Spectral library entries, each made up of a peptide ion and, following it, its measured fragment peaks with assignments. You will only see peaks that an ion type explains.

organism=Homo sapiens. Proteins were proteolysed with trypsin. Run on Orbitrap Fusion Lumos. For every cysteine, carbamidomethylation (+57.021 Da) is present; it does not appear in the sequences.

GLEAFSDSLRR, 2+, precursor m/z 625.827
120.080;394(immonium F)  143.117;1000(a2+)
171.112;705(b2+)  175.118;918(y1+)
201.086;110(int. EA)  300.155;605(b3+)
367.200;99(y6++)  371.192;327(b4+)
440.735;111(y7++)  476.254;955(y8++)
514.309;134(y4-NH3+)  531.336;799(y4+)
531.770;121(y9-H2O++)  540.776;321(y9++)
616.823;424(parent-H2O++)  617.322;540(parent-H2O++ isotope)
629.333;215(y5-NH3+)  716.369;626(y6-NH3+)
720.323;140(b7+)  733.393;304(y6+)
863.435;597(y7-NH3+)  880.462;278(y7+)
933.495;106(y8-H2O+)  934.471;520(y8-NH3+)
951.500;222(y8+)  1063.518;352(y9-NH3+)
1076.533;476(b10+)
Conf.: almost certain, 99%